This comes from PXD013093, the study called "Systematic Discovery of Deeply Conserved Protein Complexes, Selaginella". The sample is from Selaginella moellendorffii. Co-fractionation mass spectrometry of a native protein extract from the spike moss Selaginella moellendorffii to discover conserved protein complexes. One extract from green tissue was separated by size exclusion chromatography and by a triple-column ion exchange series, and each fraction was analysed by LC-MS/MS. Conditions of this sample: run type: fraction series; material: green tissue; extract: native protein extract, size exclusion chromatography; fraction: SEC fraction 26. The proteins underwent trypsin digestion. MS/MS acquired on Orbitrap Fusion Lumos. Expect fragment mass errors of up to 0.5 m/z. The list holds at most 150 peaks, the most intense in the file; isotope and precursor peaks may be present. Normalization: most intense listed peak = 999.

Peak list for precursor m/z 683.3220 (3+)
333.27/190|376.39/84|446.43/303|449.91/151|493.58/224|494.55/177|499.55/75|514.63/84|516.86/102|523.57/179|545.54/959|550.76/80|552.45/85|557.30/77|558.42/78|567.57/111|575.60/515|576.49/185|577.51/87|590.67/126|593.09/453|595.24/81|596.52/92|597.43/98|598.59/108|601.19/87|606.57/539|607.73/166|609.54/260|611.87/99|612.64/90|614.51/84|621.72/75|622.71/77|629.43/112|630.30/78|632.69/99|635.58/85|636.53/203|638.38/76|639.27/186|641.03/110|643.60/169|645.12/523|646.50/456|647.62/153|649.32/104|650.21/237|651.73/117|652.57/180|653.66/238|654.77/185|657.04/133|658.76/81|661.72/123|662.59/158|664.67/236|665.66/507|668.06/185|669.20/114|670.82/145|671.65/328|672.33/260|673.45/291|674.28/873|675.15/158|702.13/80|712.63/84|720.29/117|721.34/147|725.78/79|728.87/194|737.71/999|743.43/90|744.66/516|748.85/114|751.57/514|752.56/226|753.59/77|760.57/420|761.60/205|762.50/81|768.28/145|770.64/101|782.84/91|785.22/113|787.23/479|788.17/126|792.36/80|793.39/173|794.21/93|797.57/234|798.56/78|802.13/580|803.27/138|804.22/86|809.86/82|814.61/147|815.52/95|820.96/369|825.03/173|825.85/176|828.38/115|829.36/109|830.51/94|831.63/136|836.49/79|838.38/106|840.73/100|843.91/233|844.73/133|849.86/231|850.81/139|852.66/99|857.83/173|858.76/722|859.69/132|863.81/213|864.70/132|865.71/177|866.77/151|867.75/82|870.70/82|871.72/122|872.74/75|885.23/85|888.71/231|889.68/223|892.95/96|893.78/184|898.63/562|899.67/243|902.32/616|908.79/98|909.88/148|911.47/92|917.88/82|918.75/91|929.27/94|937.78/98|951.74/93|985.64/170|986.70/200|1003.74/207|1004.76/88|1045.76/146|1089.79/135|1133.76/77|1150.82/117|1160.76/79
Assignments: y3+ (333.27), y4+ (446.43), y5+ (575.60), y6+ (646.50), y7+ (760.57), y8+ (831.63), y9+ (888.71), y10+ (1003.74), y11+ (1150.82), b5+ (638.38), b6+ (751.57), b7+ (898.63), b9+ (1160.76), b10++ (609.54), b11++ (645.12), b12++ (702.13), b13++ (737.71), b14++ (802.13), b15++ (858.76), b16++ (902.32), b17++ (937.78), y5-NH3+ (558.42), y8-NH3+ (814.61), y11-NH3+ (1133.76), y5+ isotope (576.49), y6+ isotope (647.62), b6+ isotope (752.56), y7+ isotope (761.60), y8-NH3+ isotope (815.52), b7+ isotope (899.67), y10+ isotope (1004.76)
Likeliest peptide: HEQENLFFDGANAELSAR [confident]
PTMs: none
Chemical formula: C88H130N26O31
Theoretical neutral mass: 2046.9395 Da
Precursor mass error: +2.3 ppm
Backbone bonds with an ion: 13 of 17
Precursor neutral mass: 2046.944 Da
Stretches of unproven order: H1-N5